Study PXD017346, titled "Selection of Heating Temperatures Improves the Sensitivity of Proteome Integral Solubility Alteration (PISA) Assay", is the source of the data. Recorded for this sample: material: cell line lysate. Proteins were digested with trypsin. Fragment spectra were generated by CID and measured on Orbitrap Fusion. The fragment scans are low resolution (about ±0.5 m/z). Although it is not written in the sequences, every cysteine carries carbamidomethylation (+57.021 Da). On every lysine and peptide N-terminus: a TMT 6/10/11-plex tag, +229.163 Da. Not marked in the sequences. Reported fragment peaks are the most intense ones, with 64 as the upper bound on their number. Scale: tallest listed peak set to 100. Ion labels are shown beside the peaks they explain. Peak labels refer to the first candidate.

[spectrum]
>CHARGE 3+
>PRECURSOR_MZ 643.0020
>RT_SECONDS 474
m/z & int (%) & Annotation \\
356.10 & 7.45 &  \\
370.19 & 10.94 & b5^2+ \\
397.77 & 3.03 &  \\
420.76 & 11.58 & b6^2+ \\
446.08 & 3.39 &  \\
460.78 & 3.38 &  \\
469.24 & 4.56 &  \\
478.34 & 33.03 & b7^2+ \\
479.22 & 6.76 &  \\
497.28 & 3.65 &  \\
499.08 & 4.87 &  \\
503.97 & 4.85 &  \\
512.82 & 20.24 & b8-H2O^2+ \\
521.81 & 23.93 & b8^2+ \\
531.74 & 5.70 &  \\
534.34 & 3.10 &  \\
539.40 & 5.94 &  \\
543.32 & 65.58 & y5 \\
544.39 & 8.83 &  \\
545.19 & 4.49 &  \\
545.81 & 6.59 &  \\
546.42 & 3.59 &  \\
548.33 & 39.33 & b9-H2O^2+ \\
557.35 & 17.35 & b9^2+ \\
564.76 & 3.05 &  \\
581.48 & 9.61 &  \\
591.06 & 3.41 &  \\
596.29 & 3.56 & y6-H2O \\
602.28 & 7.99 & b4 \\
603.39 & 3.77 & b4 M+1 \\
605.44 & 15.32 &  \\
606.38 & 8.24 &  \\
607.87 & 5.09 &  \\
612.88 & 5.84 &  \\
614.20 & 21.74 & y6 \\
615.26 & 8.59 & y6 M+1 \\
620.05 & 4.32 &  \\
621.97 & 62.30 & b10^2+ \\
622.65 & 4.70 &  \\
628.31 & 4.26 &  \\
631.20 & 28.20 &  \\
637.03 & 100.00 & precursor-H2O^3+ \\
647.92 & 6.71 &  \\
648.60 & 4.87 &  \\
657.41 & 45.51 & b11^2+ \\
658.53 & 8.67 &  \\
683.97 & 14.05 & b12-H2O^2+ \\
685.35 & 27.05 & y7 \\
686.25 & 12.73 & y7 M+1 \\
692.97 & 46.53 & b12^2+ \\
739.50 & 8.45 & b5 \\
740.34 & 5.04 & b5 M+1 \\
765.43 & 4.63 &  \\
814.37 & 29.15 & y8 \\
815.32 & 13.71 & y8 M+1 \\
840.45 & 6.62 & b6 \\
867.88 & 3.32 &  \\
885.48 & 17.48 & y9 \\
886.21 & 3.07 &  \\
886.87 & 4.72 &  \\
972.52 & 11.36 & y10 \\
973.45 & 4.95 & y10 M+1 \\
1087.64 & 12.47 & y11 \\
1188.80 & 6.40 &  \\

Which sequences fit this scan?
AMIGHTDSAEAAPGTIR (prob. 0.99)

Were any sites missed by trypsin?
Zero missed sites.

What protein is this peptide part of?
Nucleoside diphosphate kinase, mitochondrial (NME4, O00746), residues 122 to 138.

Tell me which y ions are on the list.
y5, y6, y7, y8, y9, y10 and y11.

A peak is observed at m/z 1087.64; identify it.
What appears at m/z 1087.64 is y11, namely the last 11 residues (DSAEAAPGTIR), charge 1+.